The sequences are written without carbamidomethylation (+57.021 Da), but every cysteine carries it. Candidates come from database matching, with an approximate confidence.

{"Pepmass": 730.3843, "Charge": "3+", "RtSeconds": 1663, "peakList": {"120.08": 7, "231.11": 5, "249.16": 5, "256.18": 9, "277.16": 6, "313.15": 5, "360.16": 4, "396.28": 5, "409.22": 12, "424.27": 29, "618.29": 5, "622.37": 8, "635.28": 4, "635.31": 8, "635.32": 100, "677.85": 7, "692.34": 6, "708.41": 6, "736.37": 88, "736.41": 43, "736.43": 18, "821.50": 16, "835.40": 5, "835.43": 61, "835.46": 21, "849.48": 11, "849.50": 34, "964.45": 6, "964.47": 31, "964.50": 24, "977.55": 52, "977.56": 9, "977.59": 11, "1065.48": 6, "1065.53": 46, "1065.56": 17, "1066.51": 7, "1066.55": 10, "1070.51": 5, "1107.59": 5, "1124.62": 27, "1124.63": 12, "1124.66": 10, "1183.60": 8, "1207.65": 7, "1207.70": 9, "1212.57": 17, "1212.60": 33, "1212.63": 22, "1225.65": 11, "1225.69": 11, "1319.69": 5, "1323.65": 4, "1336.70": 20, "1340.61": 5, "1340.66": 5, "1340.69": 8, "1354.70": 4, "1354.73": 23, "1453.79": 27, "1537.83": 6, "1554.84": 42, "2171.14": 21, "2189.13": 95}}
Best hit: RVPAPTNLQFTEVTPESFR [almost certain]
Monoisotopic mass: 2188.1277 Da
Mass error: +1.6 ppm
From protein: Collagen alpha-1(XII) chain (Col12a1, Q60847)
Residues: 1654-1672
Organism: Mus musculus
Stretches of unproven order: R1-V2, P3-A4, P5-T6, P15-E16, S17-R19
Peak labels:
| m/z | ion |
|---|---|
| 635.32 | y5 |
| 736.37 | y6 |
| 835.43 | y7 |
| 977.55 | b9 |
| 1065.53 | y9 |
| 736.41 | b7 |
| 1554.84 | b14 |
| 849.50 | b8 |
| 1212.60 | y10 |
| 964.47 | y8 |
| 424.27 | b4 |
| 1453.79 | b13 |
| 1124.62 | b10 |
| 1336.70 | b12-H2O |
| 821.50 | a8 |
| 409.22 | y3 |
| 1225.65 | b11 |
| 256.18 | b2 |
| 622.37 | b6 |
| 120.08 | b2-NH3++ |
| 1207.65 | b11-H2O |
| 618.29 | y5-NH3 |
| 1107.59 | b10-NH3 |
| 396.28 | a4 |
| 1340.66 | y11 |
| 313.15 | internal PTN |
| 1354.70 | b12 |
| 1323.65 | y11-NH3 |

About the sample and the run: Sample origin: Mus musculus. PFA-fixed, EDTA-decalcified cryosections, laser microdissection; SDS extraction, in-gel trypsin digestion; nanoLC C18 40-min gradient on TripleTOF 5600+, data-dependent acquisition, triplicate injections; Mascot search, spectral counting. Sample conditions: strain: C57BL/6J; material: periodontal ligament, distal side (tension); treatment: none (contralateral control molar); time: 14 days. The proteins were cleaved with trypsin. Source instrument: TripleTOF 5600.